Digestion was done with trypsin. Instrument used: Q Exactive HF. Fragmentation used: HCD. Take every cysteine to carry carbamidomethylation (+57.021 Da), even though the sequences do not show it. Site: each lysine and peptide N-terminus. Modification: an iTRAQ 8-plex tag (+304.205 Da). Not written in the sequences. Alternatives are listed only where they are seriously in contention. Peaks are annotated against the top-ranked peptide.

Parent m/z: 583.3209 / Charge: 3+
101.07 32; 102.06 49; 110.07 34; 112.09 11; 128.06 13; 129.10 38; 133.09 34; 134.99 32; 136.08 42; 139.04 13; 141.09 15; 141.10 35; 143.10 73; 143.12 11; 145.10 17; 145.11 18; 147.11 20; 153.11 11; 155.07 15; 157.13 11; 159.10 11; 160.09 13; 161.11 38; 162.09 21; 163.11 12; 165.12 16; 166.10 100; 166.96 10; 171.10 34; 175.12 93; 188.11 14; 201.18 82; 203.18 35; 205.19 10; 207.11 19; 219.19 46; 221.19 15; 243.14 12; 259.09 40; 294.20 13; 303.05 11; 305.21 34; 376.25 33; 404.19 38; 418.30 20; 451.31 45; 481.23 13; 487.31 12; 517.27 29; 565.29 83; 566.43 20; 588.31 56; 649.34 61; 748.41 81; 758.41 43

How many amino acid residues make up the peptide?
Residue count: 15.

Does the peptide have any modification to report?
Negative.

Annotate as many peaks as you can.
ion	m/z
y1	175.12
y4	404.19
y5	517.27
y6	588.31
y8	758.41
b1	376.25
b4	649.34
b5	748.41
imm E	102.06
imm R-NH3	112.09

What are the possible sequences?
ATDGVIEGIAIGGDR 99%

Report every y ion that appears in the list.
y1, y4, y5, y6 and y8.